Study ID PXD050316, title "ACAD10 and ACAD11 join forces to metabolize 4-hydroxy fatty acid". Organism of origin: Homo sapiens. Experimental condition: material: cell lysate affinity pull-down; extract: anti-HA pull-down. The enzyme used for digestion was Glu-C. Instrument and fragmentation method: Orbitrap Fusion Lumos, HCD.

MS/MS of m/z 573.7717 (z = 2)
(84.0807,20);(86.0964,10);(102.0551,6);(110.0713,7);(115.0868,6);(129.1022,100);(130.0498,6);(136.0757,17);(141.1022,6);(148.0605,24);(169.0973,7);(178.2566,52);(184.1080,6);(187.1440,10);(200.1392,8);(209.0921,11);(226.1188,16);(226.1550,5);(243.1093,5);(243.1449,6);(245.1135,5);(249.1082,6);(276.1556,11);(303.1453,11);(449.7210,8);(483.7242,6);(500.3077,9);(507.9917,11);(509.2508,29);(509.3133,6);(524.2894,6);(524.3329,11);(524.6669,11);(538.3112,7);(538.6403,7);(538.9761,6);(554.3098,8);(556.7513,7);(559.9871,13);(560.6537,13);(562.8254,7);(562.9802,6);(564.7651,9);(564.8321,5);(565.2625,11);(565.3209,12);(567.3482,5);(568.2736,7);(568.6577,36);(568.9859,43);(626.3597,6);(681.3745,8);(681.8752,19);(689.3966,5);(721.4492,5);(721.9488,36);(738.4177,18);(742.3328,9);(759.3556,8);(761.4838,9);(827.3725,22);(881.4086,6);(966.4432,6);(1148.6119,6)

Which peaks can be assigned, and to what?
148.06 -> y1 +E; 249.11 -> y2 +T; 568.27 -> y4 +YR; 827.37 -> y6 +QM; 742.33 -> b5; 449.72 -> b6^2 +R; 130.05 -> y1-H2O; 966.44 -> y7-NH3; 483.72 -> y7-NH3^2; 303.15 -> b2-NH3; 881.41 -> b6-NH3; 564.77 -> precursor-H2O^2; 565.26 -> precursor-NH3^2; 102.06 -> immonium E; 136.08 -> immonium Y

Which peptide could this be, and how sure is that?
1) YRQMYRTE	99%

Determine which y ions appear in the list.
y1, y2, y4 and y6.